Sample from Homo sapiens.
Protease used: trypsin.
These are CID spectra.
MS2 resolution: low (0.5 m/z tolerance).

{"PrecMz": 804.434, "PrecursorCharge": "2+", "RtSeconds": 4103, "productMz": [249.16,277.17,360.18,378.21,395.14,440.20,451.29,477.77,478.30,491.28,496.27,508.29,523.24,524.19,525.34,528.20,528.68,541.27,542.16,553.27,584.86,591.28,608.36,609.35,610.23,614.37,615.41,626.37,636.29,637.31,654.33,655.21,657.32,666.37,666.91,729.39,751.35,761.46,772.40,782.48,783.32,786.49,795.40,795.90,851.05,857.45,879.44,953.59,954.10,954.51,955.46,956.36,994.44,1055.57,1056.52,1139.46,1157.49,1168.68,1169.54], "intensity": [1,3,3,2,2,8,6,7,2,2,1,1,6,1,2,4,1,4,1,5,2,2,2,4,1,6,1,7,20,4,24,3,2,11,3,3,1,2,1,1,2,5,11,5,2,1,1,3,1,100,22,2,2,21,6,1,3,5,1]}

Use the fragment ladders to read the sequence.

The neutral mass of the precursor (m/z 804.434, 2+) is 1606.853 Da.

y series | from C-terminus | start H2O + H+ (19.018):
y1 451.29: +432.27 = K(+304.21)
y2 614.37: +163.08 = Y
y3 729.39: +115.02 = D
y4 857.45: +128.06 = Q
y5 954.51: +97.06 = P
y6 1055.57: +101.06 = T
y7 1168.68: +113.11 = L/I
What remains between the final y ion and the whole peptide (MH+)? 439.18 = a gap, left open

The b series goes from the N-terminus, and its starting value is a proton (1.007):
b2 277.17: +276.16 = maybe E + F, or E + M(+15.99), or L/I + Y; order not shown
b3 440.20: +163.03 = Y
b4 553.27: +113.07 = L/I
b5 654.33: +101.06 = T
b6 751.35: +97.02 = P
b7 879.44: +128.09 = Q
b8 994.44: +115.00 = D
b9 1157.49: +163.05 = Y
Mass difference, last b ion to MH+ minus H2O: 432.36 = K(+304.21)

Result: [276.16 Da]YLTPQDYK(+304.21), incomplete where a mass is shown. Read L as L or I.

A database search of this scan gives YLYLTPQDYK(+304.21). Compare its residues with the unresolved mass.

Gap 276.16 -> YL (276.147)
Calculated mass 1606.857 Da; observed 1606.853 Da.

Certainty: 0.99
Peak identities:
b2 277.17
b3 440.20
y1 451.29
y5++ 477.77
a4 525.34
y6++ 528.20
b4 553.27
y2 614.37
y2 isotope 615.41
a5 626.37
b5-H2O 636.29
b5 654.33
b5 isotope 655.21
y8++ 666.37
y3 729.39
b6 751.35
p-H2O++ 795.40
y4 857.45
b7 879.44
y5 954.51
y5 isotope 955.46
b8 994.44
y6 1055.57
y6 isotope 1056.52
b9 1157.49
y7 1168.68
y7 isotope 1169.54